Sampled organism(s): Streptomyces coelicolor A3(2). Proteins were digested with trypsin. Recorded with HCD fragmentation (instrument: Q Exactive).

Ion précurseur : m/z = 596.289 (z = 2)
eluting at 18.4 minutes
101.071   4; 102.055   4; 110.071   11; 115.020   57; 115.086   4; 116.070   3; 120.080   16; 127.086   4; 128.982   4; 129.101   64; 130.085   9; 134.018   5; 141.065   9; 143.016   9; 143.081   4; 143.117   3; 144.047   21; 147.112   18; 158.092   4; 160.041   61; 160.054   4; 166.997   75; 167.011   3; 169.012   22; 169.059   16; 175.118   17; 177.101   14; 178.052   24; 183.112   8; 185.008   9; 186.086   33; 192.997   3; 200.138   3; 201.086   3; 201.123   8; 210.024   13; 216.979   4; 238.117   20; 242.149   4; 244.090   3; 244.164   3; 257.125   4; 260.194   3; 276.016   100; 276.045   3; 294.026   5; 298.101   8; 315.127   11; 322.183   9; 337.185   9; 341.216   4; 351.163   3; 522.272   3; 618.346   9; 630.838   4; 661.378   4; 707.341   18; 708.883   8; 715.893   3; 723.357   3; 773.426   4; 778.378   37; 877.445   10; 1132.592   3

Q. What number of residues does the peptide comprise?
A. Number of residues: 11.

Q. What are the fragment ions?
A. 778.378 [y7], 186.086 [b2], 707.341 [y6], 175.118 [y1], 120.080 [immonium F], 169.059 [b2-NH3], 315.127 [b3], 877.445 [y8], 322.183 [y2], 298.101 [b3-NH3], 101.071 [immonium Q], 158.092 [a2], 102.055 [immonium E]

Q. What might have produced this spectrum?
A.
  ANEVAGQAEFR (firm, 99%)

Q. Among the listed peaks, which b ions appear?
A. b2 and b3.

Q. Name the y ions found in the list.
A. y1, y2, y6, y7 and y8.

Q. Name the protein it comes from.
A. Ribosomal RNA large subunit methyltransferase G (rlmG, Q9K3L9), residues 279 to 289.

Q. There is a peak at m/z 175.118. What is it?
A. Peak at m/z 175.118, assigned y1: the last residue (R), charge 1+.